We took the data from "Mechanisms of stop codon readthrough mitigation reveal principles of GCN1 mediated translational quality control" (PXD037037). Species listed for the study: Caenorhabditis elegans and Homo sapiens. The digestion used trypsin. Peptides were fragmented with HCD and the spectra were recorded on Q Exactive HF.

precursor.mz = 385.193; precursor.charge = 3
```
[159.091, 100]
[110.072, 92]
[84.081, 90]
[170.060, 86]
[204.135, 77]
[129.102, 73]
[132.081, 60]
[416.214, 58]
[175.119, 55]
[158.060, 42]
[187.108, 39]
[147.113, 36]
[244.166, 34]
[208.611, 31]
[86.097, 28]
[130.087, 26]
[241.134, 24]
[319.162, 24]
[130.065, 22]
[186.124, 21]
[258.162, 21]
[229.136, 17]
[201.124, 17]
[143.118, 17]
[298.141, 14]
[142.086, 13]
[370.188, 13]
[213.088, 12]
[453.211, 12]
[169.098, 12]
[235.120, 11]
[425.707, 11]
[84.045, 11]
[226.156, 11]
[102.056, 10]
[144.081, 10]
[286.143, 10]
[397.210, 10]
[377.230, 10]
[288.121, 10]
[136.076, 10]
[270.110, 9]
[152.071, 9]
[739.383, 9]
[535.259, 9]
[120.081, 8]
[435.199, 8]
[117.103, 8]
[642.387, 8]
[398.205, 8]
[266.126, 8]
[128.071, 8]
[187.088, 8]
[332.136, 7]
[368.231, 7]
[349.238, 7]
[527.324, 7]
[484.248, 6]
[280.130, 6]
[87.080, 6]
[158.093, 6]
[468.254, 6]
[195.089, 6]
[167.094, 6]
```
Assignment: WVEK(+58.01)HPDGK
Match probability: 75%
Peak labels:
84.045 imm E-H2O
84.081 imm K-NH3
102.056 imm E
110.072 imm H
129.102 y1-H2O
130.087 y1-NH3
147.113 y1
159.091 imm W
186.124 y2-H2O
187.108 y2-NH3
204.135 y2
208.611 y4^2
258.162 a2
270.110 int(PDG)
319.162 y3
370.188 y6^2
398.205 y4-H2O
416.214 y4
425.707 y7-H2O^2
435.199 int(EK(+58.01)H-H2O)
453.211 int(EK(+58.01)H)
484.248 y8^2
535.259 y5-H2O
739.383 y6